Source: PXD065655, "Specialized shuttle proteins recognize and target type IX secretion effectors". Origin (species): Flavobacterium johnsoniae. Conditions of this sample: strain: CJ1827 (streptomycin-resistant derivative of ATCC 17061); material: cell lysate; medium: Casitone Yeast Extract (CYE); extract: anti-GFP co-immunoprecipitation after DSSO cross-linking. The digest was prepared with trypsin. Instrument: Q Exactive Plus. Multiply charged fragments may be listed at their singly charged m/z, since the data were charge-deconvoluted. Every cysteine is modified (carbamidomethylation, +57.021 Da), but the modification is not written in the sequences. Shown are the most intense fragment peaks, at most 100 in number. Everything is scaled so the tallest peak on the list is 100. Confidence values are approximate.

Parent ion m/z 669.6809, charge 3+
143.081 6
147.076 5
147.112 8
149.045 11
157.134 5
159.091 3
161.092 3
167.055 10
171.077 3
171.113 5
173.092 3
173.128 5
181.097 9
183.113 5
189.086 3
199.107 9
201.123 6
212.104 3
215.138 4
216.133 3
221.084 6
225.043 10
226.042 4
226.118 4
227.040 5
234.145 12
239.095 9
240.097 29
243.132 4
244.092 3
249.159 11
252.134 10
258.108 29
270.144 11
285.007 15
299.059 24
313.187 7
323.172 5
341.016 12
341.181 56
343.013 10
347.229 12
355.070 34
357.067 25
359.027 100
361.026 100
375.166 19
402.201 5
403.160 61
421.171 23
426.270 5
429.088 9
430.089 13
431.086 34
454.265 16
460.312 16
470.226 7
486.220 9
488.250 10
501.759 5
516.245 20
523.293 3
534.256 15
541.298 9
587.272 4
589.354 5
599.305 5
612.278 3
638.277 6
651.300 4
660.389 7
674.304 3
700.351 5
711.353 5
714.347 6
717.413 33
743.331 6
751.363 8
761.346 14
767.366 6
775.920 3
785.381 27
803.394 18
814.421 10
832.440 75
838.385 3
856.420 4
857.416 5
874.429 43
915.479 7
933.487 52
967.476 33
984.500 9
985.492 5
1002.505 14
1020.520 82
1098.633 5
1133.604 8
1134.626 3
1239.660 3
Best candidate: EQYIPTAAISTN[Deamidated]GAELLSK (99%)
Molecular formula: C88H143N21O32
Theoretical neutral mass: 2006.0208 Da
Share of listed intensity explained: 54%
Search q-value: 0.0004
Observed mass: 2006.021 Da
Annotation:
147.112 → y1
234.145 → y2
347.229 → y3
460.312 → y4
589.354 → y5
660.389 → y6
717.413 → y7
832.440 → y8
933.487 → y9
1020.520 → y10
1133.604 → y11
258.108 → b2
421.171 → b3
534.256 → b4
803.394 → b7
874.429 → b8
216.133 → y2-H2O
915.479 → y9-H2O
1002.505 → y10-H2O
501.759 → y10-H2O^2
240.097 → b2-H2O
403.160 → b3-H2O
516.245 → b4-H2O
714.347 → b6-H2O
785.381 → b7-H2O
856.420 → b8-H2O
143.081 → int AA
161.092 → int ST-CO
171.077 → int ST-H2O
171.113 → int PT-CO
173.092 → int TA
173.128 → int IS-CO
181.097 → int PT-H2O
183.113 → int IS-H2O
189.086 → int ST
199.107 → int PT
201.123 → int IS
215.138 → int EL-CO
243.132 → int EL
244.092 → int N[Deamidated]GA
252.134 → int PTA-H2O
270.144 → int PTA
341.181 → int PTAA
454.265 → int PTAAI
541.298 → int PTAAIS